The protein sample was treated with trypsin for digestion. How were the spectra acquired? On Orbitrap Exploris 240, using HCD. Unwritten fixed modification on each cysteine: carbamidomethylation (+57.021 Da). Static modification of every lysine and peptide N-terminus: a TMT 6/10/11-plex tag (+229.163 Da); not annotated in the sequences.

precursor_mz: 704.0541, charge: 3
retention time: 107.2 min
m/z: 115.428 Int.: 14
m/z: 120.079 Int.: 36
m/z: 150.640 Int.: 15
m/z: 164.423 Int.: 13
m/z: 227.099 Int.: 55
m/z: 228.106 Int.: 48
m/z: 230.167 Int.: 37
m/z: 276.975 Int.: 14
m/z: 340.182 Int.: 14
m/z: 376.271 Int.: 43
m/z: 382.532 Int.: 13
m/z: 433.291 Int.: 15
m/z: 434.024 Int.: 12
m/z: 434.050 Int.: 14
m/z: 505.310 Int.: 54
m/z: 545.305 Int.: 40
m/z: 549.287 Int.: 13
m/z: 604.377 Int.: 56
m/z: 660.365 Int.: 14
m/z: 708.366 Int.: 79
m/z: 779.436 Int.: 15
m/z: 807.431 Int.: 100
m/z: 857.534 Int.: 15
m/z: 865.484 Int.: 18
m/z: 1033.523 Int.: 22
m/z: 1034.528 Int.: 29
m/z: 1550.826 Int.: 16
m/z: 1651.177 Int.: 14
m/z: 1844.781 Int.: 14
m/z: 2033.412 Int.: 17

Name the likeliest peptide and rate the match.
VSEYVPEIVNFVQ(+0.98)K
Certainty: almost certain, 99%

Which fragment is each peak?
120.08 imm F
227.10 internal PE
230.17 whole tag
340.18 internal PEI
376.27 y1
505.31 y2
545.31 b3
604.38 y3
708.37 b4
779.44 a5
807.43 b5
865.48 y5
1033.52 b7

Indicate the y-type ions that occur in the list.
y1, y2, y3 and y5.

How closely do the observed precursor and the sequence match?
Compared with the calculated m/z (704.0661), the error amounts to -17.0 ppm.